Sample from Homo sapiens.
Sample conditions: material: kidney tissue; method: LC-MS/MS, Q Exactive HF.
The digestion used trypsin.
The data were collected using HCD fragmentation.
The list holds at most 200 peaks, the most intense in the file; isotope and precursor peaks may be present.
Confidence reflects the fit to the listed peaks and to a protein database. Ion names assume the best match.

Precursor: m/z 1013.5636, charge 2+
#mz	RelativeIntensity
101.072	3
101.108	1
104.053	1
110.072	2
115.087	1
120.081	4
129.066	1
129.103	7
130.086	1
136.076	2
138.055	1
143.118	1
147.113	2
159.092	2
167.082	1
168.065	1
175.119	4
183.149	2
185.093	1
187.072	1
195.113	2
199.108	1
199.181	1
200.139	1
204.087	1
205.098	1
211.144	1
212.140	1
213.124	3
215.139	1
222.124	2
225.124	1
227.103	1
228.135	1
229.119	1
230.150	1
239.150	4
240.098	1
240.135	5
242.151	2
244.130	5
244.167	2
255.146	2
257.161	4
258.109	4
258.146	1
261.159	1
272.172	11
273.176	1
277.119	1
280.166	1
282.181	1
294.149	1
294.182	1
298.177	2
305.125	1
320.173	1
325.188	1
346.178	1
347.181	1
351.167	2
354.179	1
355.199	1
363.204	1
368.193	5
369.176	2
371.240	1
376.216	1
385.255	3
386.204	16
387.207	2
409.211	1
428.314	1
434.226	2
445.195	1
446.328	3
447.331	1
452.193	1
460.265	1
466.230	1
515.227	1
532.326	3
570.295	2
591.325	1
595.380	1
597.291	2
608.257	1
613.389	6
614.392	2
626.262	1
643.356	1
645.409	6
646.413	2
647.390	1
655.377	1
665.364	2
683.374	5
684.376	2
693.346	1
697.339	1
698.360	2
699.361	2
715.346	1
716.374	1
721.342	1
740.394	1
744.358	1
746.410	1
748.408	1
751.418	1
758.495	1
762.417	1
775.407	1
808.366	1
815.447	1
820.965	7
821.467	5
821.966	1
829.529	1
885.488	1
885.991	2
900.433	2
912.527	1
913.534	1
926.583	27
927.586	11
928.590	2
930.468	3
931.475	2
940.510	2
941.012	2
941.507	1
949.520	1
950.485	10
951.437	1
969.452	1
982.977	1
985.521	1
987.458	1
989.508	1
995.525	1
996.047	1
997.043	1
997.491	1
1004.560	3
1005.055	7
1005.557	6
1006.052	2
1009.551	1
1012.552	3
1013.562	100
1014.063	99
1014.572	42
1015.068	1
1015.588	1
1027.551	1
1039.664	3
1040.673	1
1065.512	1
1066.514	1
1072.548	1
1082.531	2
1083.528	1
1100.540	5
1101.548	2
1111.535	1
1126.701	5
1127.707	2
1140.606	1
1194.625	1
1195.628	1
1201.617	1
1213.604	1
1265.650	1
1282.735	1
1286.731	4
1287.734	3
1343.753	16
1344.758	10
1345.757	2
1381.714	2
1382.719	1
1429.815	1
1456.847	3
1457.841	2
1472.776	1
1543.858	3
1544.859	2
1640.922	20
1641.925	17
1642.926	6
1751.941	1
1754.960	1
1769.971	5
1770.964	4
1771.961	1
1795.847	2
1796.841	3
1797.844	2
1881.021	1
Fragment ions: 175.119 -> y1 +R, 272.172 -> y2 +P, 385.255 -> y3 +L, 532.326 -> y4 +F, 645.409 -> y5 +L, 758.495 -> y6 +I, 829.529 -> y7 +A, 926.583 -> y8 +P, 1039.664 -> y9 +I, 1126.701 -> y10 +S, 1286.731 -> y11 +C[Carbamidomethyl], 1343.753 -> y12 +G, 1456.847 -> y13 +L, 1543.858 -> y14 +S, 1640.922 -> y15 +P, 820.965 -> y15^2, 1769.971 -> y16 +E, 885.488 -> y16^2, 949.520 -> y17^2 +Q, 257.161 -> b2 +KQ, 386.204 -> b3 +E, 570.295 -> b5 +PS, 683.374 -> b6 +L, 740.394 -> b7 +G, 900.433 -> b8 +C[Carbamidomethyl], 987.458 -> b9 +S, 1100.540 -> b10 +I, 1381.714 -> b13 +PAI, 1754.960 -> b16 +LFL, 255.146 -> y2-17, 1751.941 -> y16-18, 940.510 -> y17-18^2, 239.150 -> b2-18, 240.135 -> b2-17, 368.193 -> b3-18, 369.176 -> b3-17, 466.230 -> b4-17, 665.364 -> b6-18, 969.452 -> b9-18, 1082.531 -> b10-18, 101.108 -> a1, 655.377 -> a6, 1072.548 -> a10, 1004.560 -> p-18^2, 1005.055 -> p-17^2, 1013.562 -> p^2, 167.082 -> PS-18 internal, 183.149 -> IP-28 internal, 185.093 -> PS internal, 199.108 -> EP-28 internal, 211.144 -> IP internal, 227.103 -> EP internal, 240.098 -> QE-18 internal, 258.109 -> QE internal, 258.146 -> SLG internal, 261.159 -> LF internal, 280.166 -> PSL-18 internal, 282.181 -> IPA internal, 298.177 -> PSL internal, 355.199 -> PSLG internal, 515.227 -> PSLGC[Carbamidomethyl] internal, 101.072 -> imm. Q, 120.081 -> imm. F, 273.176 -> y2 iso1, 387.207 -> b3 iso1, 646.413 -> y5 iso1, 684.376 -> b6 iso1, 821.467 -> y15^2 iso1, 821.966 -> y15^2 iso2, 885.991 -> y16^2 iso1, 927.586 -> y8 iso1, 928.590 -> y8 iso2, 941.012 -> y17-18^2 iso1, 941.507 -> y17-18^2 iso2, 1005.557 -> p-17^2 iso1, 1006.052 -> p-17^2 iso2, 1014.063 -> p^2 iso1, 1014.572 -> p^2 iso2, 1015.068 -> p^2 iso3, 1040.673 -> y9 iso1, 1083.528 -> b10-18 iso1, 1101.548 -> b10 iso1, 1127.707 -> y10 iso1, 1287.734 -> y11 iso1, 1344.758 -> y12 iso1, 1345.757 -> y12 iso2, 1382.719 -> b13 iso1, 1457.841 -> y13 iso1, 1544.859 -> y14 iso1, 1641.925 -> y15 iso1, 1642.926 -> y15 iso2, 1770.964 -> y16 iso1, 1771.961 -> y16 iso2
Ranking:
* KQEPSLGC[Carbamidomethyl]SIPAILFLPR, probability 99%
Modified residues: carbamidomethylation on C8 | Formula: C92H152N24O25S | Theoretical neutral mass: 2025.1081 Da | Precursor mass error: +2.2 ppm | Bond coverage: 17 of 17 | From protein: C-C motif chemokine 21 (CCL21, O00585) | Position in protein: 50-67 | Protein's organism: Homo sapiens | Order not shown by the fragments: none